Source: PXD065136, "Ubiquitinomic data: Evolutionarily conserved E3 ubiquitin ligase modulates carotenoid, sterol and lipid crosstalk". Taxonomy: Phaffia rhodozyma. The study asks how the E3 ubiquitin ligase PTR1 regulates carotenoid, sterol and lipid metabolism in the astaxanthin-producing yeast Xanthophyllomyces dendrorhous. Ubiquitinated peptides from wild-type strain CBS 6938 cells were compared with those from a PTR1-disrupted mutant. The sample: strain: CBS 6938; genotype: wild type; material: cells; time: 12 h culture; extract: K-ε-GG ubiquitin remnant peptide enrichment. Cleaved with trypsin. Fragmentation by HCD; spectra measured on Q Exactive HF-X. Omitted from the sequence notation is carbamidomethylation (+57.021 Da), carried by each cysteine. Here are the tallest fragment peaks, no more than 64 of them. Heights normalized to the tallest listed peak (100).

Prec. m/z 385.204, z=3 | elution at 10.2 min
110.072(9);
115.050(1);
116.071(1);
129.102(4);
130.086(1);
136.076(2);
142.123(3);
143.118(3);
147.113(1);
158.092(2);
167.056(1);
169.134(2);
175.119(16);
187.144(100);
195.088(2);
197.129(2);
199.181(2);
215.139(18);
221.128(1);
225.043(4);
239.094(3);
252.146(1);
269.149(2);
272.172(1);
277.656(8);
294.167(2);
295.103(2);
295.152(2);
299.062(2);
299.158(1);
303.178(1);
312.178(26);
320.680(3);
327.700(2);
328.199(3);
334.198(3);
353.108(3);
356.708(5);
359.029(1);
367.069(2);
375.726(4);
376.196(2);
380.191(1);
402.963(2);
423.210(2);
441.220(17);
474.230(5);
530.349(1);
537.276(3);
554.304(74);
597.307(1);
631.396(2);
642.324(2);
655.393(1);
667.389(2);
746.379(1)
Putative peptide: TINEVHQAGGK
Estimated confidence: 85%
Mods: none | Chemical formula: C48H80N16O17 | Protein match: Saccharopine dehydrogenase (A0A0F7SZ29) | Protein's organism: Phaffia rhodozyma | Observed mass: 1152.590 Da
Peak labels:
- 110.072: imm. H
- 129.102: y1-H2O+
- 130.086: y1-NH3+
- 147.113: y1+
- 187.144: a2+
- 197.129: b2-H2O+
- 215.139: b2+
- 299.158: y6++
- 597.307: y6+